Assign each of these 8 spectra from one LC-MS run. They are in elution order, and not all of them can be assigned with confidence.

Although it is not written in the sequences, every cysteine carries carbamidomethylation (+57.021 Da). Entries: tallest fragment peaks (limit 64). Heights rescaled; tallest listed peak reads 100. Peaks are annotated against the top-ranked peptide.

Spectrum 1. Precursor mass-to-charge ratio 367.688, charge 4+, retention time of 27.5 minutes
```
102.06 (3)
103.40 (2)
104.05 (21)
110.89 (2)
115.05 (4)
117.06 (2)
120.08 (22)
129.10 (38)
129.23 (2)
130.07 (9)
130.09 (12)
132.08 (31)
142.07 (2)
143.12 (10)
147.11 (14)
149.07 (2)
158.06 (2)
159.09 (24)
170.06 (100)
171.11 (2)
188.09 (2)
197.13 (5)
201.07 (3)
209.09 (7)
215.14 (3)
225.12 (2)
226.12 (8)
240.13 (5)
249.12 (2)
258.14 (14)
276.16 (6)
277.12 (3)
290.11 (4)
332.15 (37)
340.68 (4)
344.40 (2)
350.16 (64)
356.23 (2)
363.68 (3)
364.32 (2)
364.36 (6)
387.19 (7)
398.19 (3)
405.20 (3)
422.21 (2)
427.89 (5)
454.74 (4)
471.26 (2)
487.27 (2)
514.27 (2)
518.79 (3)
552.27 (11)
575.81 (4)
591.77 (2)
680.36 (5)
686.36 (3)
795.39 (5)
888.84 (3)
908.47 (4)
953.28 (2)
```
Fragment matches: y1 147.11, y2 276.16, y3 405.20, y4 552.27, y5 680.36, y5++ 340.68, y6 795.39, y6++ 398.19, y7 908.47, y7++ 454.74, y8++ 518.79, y9++ 575.81, y10+++ 427.89, y1-H2O 129.10, y1-NH3 130.09, y2-H2O 258.14, y3-H2O 387.19, internal-NKL 356.23, internal-NKLD 471.26, internal-MNKL 487.27, imm(E) 102.06, imm(M) 104.05, imm(F) 120.08, imm(W) 159.09
Peptide: WMNKLDKFEEK
Posterior probability: 0.99
Intensity explained: 39% | Precursor neutral mass: 1466.723 Da

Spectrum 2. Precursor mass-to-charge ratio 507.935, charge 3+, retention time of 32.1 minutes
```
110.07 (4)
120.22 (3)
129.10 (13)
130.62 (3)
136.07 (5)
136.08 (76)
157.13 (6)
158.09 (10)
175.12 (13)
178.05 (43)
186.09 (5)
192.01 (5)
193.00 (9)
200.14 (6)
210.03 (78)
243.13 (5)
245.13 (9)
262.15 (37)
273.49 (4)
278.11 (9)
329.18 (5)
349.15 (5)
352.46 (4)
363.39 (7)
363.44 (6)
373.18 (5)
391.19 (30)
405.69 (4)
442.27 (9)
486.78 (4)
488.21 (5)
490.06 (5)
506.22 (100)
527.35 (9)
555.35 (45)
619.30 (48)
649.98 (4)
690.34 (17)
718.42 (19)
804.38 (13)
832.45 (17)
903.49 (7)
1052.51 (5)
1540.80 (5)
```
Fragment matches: y1 175.12, y2 262.15, y3 391.19, y4 506.22, y5 619.30, y6 690.34, y7 804.38, b2 200.14, b3 329.18, b4 442.27, b5 555.35, b6 718.42, b7 832.45, b8 903.49, y1-NH3 158.09, y2-NH3 245.13, y3-H2O 373.18, y4-H2O 488.21, a5 527.35, internal-NA 186.09, internal-EL 243.13, internal-YN 278.11, internal-YNA 349.15, imm(Y) 136.08
Peptide: KAELLYNAIDESR
Posterior probability: 0.99
Intensity explained: 70% | Precursor neutral mass: 1520.783 Da

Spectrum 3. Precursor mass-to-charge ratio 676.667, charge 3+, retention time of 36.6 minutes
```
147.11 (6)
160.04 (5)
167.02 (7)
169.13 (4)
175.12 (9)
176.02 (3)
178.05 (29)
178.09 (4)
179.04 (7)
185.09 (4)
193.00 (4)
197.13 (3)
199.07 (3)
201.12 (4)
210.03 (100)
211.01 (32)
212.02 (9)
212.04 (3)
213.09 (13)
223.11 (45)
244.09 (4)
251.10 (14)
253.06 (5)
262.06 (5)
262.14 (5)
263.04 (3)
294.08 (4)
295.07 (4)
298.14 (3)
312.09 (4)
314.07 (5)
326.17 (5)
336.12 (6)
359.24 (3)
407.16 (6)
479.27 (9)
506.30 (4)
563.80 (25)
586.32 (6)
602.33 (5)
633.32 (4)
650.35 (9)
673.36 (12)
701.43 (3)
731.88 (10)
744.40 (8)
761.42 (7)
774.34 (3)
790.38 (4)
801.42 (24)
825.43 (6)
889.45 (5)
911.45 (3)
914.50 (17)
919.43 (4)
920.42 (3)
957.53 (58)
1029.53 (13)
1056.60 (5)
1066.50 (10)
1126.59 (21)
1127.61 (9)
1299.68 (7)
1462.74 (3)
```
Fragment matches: y1 175.12, y5 633.32, y6 761.42, y8 957.53, y8++ 479.27, y9 1056.60, y12 1299.68, y12++ 650.35, y13 1462.74, y13++ 731.88, y16++ 889.45, b2 251.10, a2 223.11, internal-GDA 244.09, internal-YGD 336.12, internal-YGDA 407.16
Peptide: SYESVYGDAVPVKELSER
Posterior probability: 0.90
Intensity explained: 30% | Species: Arabidopsis thaliana | Precursor neutral mass: 2026.979 Da
Likely co-fragmented peptide: AGVPDLGAAQDLAR (2+, m/z 677.36): y3 359.24, y5 602.33, y6 673.36, y7 744.40, y8 801.42, y9 914.50, y10 1029.53, y11 1126.59

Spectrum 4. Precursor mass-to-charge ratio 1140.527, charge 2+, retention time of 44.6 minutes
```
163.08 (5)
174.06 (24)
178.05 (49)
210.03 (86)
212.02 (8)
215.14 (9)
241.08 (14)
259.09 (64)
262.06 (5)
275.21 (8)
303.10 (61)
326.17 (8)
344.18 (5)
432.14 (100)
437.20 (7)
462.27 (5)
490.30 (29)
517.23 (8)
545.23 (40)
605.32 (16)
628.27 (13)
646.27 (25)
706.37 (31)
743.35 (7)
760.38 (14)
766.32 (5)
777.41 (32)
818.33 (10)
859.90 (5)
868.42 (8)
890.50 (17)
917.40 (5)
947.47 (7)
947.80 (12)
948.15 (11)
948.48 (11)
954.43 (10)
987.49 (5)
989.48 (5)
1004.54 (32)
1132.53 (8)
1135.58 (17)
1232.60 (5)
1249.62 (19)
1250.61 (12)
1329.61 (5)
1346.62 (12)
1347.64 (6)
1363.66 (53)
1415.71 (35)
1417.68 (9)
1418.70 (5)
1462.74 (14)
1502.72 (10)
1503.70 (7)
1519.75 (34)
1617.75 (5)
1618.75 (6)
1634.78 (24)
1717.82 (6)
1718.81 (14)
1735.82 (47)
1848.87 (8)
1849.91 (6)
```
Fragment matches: y2 275.21, y4 490.30, y5 605.32, y6 706.37, y7 777.41, y9 1004.54, y10 1135.58, y11 1249.62, y12 1363.66, y13 1462.74, y14 1519.75, y14++ 760.38, y15 1634.78, y16 1735.82, y16++ 868.42, y18++ 989.48, b1 174.06, b2 303.10, b3 432.14, b4 545.23, b5 646.27, b7 818.33, b8 917.40, y11-NH3 1232.60, y14-NH3 1502.72, y15-NH3 1617.75, y16-H2O 1717.82, y16-NH3 1718.81, y16-NH3++ 859.90, b5-H2O 628.27, a4 517.23, internal-IT 215.14, internal-EE-H2O 241.08, internal-EE 259.09, internal-EIT-H2O 326.17, internal-EIT 344.18, y15-NH3 13C 1618.75
Peptide: [+42.0106]-MEEITDGVNNMNLATDSQKK
Posterior probability: 0.99
Intensity explained: 69% | Precursor neutral mass: 2279.039 Da

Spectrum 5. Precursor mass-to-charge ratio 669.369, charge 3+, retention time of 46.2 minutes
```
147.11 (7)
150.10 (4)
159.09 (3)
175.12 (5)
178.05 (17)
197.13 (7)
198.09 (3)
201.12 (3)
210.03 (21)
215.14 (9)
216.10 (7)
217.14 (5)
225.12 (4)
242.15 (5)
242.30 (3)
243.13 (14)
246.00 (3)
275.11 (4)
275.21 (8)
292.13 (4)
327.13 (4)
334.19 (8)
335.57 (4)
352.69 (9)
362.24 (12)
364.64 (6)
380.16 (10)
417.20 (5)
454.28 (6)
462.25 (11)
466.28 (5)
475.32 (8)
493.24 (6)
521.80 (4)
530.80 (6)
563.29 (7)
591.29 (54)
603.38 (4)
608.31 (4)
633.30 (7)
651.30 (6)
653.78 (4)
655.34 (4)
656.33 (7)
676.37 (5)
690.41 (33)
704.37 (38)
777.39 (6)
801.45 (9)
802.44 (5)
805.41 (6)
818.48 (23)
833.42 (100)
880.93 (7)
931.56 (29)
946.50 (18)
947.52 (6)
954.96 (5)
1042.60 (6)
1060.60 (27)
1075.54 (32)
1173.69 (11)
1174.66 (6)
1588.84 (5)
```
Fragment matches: y1 175.12, y8 833.42, y8++ 417.20, y9 946.50, b8 1060.60, b8++ 530.80, b9 1173.69, b14++ 801.45, b8-H2O 1042.60, b8-H2O++ 521.80, imm(W) 159.09
Peptide: YVVSLWRRLSNVAGETR
Posterior probability: 0.80
Precursor neutral mass: 2005.085 Da

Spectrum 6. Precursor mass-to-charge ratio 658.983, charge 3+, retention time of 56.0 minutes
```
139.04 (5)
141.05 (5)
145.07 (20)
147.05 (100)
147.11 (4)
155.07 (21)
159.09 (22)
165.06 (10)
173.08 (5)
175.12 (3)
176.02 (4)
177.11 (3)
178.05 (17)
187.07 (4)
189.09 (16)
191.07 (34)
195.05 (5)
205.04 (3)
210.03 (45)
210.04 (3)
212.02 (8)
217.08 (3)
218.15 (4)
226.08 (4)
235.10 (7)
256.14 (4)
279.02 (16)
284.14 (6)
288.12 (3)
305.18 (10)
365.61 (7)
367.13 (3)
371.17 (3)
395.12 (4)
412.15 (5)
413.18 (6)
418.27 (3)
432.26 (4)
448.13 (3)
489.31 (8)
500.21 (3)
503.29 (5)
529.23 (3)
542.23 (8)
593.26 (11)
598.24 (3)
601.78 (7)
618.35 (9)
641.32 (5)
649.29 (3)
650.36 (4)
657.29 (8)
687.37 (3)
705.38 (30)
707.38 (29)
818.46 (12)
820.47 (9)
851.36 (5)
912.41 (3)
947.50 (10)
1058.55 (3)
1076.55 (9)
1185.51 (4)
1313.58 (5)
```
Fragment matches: y1 147.11, y2 218.15, y3 305.18, y4 418.27, y5 489.31, y6 618.35, y7 705.38, y8 818.46, y10 1076.55, b5 529.23, y7-H2O 687.37, b2-H2O 226.08, b4-H2O 412.15, b6-H2O 598.24, internal-SEA 288.12, internal-SPW 371.17, internal-PWE 413.18, internal-SPWE 500.21, internal-PWEE 542.23, imm(W) 159.09
Peptide: ENGEVSPWEELSEALSAK
Posterior probability: 0.99
Intensity explained: 24% | Species: Arabidopsis thaliana | Precursor neutral mass: 1973.927 Da

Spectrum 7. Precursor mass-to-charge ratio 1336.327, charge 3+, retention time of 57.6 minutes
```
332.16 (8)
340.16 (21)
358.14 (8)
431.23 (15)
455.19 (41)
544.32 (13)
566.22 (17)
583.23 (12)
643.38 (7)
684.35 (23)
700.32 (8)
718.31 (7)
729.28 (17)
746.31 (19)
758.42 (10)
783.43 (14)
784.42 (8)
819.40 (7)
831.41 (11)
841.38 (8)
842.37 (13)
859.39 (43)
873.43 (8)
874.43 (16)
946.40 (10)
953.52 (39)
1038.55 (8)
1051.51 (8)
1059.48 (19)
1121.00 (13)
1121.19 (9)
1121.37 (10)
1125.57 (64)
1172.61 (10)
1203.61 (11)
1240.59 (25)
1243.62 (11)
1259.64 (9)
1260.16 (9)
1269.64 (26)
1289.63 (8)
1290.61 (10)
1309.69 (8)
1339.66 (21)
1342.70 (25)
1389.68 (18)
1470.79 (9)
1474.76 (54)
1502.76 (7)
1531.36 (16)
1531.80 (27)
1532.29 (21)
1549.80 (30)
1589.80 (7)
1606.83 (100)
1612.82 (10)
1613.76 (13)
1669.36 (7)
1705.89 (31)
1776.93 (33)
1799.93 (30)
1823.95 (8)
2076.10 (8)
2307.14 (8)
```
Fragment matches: y5 684.35, y8 953.52, y10 1125.57, y11 1240.59, y12 1339.66, y14 1549.80, y15 1606.83, y16 1705.89, y17 1776.93, y20 2076.10, y20++ 1038.55, y24++ 1259.64, y28++ 1474.76, y36+++ 1269.64, b9 946.40, b10 1059.48, b32++ 1612.82, y9-NH3 1051.51, y14-H2O 1531.80, y15-NH3 1589.80, internal-PSF 332.16, internal-PGAN 340.16, internal-NDQ 358.14, internal-PSFV 431.23, internal-PGAND 455.19, internal-PSFVI 544.32, internal-PSFVIV 643.38
Peptide: AEPGANDQYLPSFVIVDDNGKAVGPIVDGDAVVTFNFR
Posterior probability: 0.90
Intensity explained: 58% | Species: Arabidopsis thaliana | Precursor neutral mass: 4005.959 Da

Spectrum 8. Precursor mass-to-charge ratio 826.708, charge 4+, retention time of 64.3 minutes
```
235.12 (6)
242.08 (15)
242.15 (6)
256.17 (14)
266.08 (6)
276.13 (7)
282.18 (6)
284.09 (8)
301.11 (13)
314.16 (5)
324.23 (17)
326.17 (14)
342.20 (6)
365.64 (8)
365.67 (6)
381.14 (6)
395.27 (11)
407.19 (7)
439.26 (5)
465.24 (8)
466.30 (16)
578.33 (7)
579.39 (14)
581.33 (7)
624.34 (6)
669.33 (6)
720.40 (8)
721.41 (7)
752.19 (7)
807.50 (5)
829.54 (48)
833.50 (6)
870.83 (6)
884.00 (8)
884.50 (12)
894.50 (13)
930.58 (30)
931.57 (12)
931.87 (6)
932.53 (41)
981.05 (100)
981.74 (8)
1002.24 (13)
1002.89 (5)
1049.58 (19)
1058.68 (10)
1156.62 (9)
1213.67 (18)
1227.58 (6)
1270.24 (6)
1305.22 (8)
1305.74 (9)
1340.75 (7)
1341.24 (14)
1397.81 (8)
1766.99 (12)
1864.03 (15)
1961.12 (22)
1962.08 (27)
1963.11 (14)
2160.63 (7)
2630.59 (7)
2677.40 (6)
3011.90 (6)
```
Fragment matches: y7 829.54, y8 930.58, y9 1058.68, y15 1766.99, y15++ 884.00, y16 1864.03, y16++ 932.53, y17 1961.12, y17++ 981.05, y18++ 1049.58, y20++ 1156.62, y23++ 1305.22, y24++ 1340.75, y25+++ 931.87, b3 301.11, b6 624.34, b3-NH3 284.09, b4-NH3 381.14, internal-HP 235.12, internal-LAA 256.17, internal-PLL 324.23, internal-DPL 326.17, internal-LID 342.20, internal-PLLA 395.27, internal-DPLL 439.26, internal-PLLAA 466.30, internal-PLLAAL 579.39, internal-PPPTFE 669.33, y15++ 13C 884.50
Peptide: NADPLLAALIDVHPPPTFESFKTPFLALIR
Posterior probability: 0.90
Intensity explained: 62% | Precursor neutral mass: 3302.803 Da

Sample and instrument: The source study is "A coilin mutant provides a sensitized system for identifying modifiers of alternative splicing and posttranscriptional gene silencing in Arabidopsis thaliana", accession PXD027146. Derived from Arabidopsis thaliana. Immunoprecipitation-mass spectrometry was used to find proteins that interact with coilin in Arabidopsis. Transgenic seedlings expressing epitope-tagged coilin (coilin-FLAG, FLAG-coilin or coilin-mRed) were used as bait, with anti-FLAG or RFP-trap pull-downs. Sample conditions: strain: Col-0; material: seedlings; time: 2 weeks old. Cleavage enzyme: trypsin. Mass spectrometer Q Exactive, fragmentation HCD.